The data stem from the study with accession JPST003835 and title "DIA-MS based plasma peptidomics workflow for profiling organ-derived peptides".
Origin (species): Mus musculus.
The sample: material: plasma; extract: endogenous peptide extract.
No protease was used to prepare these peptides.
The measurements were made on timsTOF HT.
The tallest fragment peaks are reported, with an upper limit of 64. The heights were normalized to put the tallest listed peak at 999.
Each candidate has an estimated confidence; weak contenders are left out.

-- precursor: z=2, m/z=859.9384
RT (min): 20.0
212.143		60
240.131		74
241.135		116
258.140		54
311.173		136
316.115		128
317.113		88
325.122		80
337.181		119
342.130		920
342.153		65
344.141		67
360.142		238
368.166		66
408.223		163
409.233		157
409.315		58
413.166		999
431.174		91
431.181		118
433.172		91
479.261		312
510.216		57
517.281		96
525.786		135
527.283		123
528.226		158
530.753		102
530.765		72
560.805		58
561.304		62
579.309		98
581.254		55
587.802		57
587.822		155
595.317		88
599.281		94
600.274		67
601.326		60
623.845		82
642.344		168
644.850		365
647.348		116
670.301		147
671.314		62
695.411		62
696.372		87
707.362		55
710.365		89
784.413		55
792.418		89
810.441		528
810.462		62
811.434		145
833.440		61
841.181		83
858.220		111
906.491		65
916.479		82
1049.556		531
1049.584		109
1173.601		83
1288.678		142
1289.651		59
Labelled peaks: 240.131 is internal-APA | 311.173 is internal-APAA | 342.130 is b3-H2O | 360.142 is b3 | 408.223 is internal-PAAPA | 413.166 is b4-H2O | 431.174 is b4 | 479.261 is internal-PAAPAA | 510.216 is b5-H2O | 527.283 is y5-H2O | 528.226 is b5 | 560.805 is y12++ | 561.304 is y12++ isotope | 581.254 is b6-H2O | 587.802 is y13-NH3++ | 642.344 is y6 | 644.850 is y14++ | 670.301 is b7 | 792.418 is y8-H2O | 810.441 is y8 | 1049.556 is y11 | 1288.678 is y14
Leading candidate: [Acetyl]-SETAPAAPAAPAPAEKTP
Confidence in the match: probable, 90%
Formula: C75H119N19O27; Calculated monoisotopic mass: 1717.8523 Da; Error: +5.8 ppm; Matched intensity: 60%; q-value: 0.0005; Protein match: Histone H1.4 (H1-4, P43274); Position in protein: 2-19; Species: Mus musculus; Residues whose order the peaks leave open: S1-T3, P8-A10, P11-A12, P13-P18